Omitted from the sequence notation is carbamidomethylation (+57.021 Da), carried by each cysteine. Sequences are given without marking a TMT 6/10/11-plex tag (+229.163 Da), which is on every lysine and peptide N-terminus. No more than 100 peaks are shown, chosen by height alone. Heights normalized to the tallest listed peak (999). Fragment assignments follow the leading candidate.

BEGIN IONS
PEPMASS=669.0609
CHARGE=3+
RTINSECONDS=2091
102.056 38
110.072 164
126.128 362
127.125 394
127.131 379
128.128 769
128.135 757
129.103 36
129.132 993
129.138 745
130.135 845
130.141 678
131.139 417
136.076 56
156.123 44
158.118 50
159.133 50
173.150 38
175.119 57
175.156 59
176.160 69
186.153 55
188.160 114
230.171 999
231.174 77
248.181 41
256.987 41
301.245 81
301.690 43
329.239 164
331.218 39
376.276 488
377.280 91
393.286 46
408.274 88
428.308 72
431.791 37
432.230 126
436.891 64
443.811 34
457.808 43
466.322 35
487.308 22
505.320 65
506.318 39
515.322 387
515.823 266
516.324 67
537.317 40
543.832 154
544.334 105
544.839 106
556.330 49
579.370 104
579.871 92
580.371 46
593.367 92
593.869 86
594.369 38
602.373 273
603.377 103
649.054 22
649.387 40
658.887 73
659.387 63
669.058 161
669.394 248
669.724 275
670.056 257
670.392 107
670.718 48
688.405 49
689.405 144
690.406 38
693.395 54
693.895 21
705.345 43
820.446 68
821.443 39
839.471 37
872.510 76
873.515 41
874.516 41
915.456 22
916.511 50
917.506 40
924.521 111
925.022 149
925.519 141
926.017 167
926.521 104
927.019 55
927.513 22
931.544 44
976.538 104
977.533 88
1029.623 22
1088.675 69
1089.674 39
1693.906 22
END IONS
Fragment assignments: y1 +K (376.276) | y2 +E (505.320) | y3 +P (602.373) | y3²⁺ (301.690) | y4 +S (689.405) | y5 +M (820.446) | y7 +GV (976.538) | b1 +V (329.239) | b2 +V (428.308) | b3²⁺ +K (393.286) | b4²⁺ +E (457.808) | b5²⁺ +D (515.322) | b6²⁺ +G (543.832) | b7²⁺ +V (593.367) | b8²⁺ +M (658.887) | y2-H2O (487.308) | b9-H2O²⁺ (693.395) | a1 (301.245) | prec³⁺ (669.058) | imm E (102.056) | cleaved tag (230.171) | reporter (126.128) | reporter (127.125) | reporter (127.131) | reporter (128.128) | reporter (128.135) | reporter (129.132) | reporter (129.138) | reporter (130.135) | reporter (130.141) | reporter (131.139) | cleaved tag+i (231.174) | y1+i (377.280) | y2+i (506.318) | b5²⁺+i (515.823) | b5²⁺+2i (516.324) | b6²⁺+i (544.334) | b6²⁺+2i (544.839) | b7²⁺+i (593.869) | b7²⁺+2i (594.369) | y3+i (603.377) | b8²⁺+i (659.387) | prec³⁺+i (669.394) | prec³⁺+2i (669.724) | prec³⁺+3i (670.056) | y4+i (690.406) | b9-H2O²⁺+i (693.895) | y5+i (821.443) | y7+i (977.533)
Best match: VVKEDGVMSPEK
ID confidence: 0.99
Elemental formula: C80[13C]12H156N17[15N]3O26S
Error: +3.7 ppm
Explained intensity: 79%
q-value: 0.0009
Protein match: Reticulon-4 (Rtn4, Q99P72)
Species: Mus musculus
Neutral mass: 2004.161 Da

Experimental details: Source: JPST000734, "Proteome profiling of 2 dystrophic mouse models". The sample was obtained from Mus musculus. Sample details: strain: C57BL/6 background; material: tibialis anterior muscle; health: mixed: healthy and Duchenne muscular dystrophy models; time: 16 weeks of age; multiplexed genotypes: wild type, mdx, mdx52 (3 mice each); fraction: IEF fraction 65. Proteolysis was carried out with trypsin. Mass spectrometer Q Exactive, fragmentation HCD.